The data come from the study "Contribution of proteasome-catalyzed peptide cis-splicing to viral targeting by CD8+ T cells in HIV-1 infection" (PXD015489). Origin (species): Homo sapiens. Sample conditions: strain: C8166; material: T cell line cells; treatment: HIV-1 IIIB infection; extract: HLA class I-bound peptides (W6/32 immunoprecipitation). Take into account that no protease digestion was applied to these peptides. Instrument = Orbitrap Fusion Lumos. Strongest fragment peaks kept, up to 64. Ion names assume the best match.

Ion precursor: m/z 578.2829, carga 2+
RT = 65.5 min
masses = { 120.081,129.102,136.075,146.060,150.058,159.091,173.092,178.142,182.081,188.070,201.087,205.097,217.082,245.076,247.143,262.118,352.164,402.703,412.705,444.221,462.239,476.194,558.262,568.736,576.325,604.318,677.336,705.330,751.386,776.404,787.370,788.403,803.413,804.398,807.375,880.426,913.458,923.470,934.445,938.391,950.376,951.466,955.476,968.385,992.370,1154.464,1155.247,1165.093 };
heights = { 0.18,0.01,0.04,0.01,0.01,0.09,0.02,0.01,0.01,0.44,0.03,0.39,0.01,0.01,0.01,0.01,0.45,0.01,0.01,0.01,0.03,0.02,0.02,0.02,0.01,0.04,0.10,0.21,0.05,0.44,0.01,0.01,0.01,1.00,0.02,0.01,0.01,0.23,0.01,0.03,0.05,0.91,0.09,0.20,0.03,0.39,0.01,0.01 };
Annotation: y1 at 205.10 | y2 at 352.16 | y7 at 955.48 | b2 at 201.09 | b4 at 444.22 | b5 at 558.26 | b6 at 705.33 | b7 at 804.40 | b7++ at 402.70 | b8 at 951.47 | b7-NH3 at 787.37 | b8-NH3 at 934.45 | a2 at 173.09 | a6 at 677.34 | a7 at 776.40 | a8 at 923.47 | int ES at 217.08 | int FV at 247.14 | int NF at 262.12 | Imm-F at 120.08 | Imm-W at 159.09
Proposed sequence: AESRNFVFW
Assignment confidence: 0.99
PTMs: none; Monoisotopic mass: 1154.5509 Da; Protein: Oxysterol-binding protein-related protein 3 (OSBPL3, Q9H4L5); Residues: 640-648; Residues the ladder does not order: A1-E2, S3-R4